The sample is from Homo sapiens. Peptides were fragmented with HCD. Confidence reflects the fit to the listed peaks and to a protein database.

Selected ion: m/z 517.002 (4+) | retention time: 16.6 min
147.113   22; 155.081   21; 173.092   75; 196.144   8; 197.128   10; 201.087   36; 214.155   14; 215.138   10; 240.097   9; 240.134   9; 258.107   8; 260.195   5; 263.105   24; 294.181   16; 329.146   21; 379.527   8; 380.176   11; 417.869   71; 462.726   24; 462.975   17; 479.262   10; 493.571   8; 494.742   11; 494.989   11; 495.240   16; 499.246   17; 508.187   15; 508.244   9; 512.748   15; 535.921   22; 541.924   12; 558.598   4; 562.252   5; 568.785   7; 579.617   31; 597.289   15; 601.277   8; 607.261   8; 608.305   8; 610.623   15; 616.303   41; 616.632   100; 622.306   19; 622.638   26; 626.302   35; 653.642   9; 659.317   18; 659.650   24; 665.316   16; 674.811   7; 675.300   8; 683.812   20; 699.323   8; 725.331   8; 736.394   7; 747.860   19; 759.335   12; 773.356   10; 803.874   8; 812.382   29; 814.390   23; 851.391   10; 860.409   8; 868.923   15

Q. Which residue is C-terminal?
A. K, lysine.

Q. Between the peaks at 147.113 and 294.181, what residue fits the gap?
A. The residue matching the gap of 147.068 is phenylalanine (F), residue mass 147.068.

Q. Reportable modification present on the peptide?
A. Nope.

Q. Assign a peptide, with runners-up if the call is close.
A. AEQIEKDDREDKENAFK (prob. 99%)

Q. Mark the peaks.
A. a(2) (173.092), y(10) 3+ (417.869), b(2) (201.087), y(10) 2+ (626.302), y(14) 3+ (579.617), y(13) 2+ (812.382), y(15) 3+ isotope (622.638), b(7) (814.390), y(1) (147.113), b(3) (329.146), y(11) 2+ (683.812), y(12) 2+ (747.860), y(15) 3+ (622.306), y(16) 3+ (665.316), y(2) (294.181), precursor-NH3 4+ (512.748), y(14) 2+ (868.923), y(13) 3+ (541.924), y(4) (479.262), internal-EQ-H2O (240.097), y(4) 2+ (240.134), y(5) (608.305), y(14)-NH3 2+ (860.409), y(11)-NH3 2+ (675.300), y(9) 3+ (379.527), internal-EQ (258.107), y(13)-NH3 2+ (803.874), y(6) (736.394), y(11)-H2O 2+ (674.811), y(9) 2+ (568.785)

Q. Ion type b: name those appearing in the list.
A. b2, b3 and b7.

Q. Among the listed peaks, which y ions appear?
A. y1, y2, y4, y5, y6, y9, y10, y11, y12, y13, y14, y15 and y16.

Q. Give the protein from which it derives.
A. DNA (cytosine-5)-methyltransferase 1 (DNMT1, P26358), residues 633 to 649.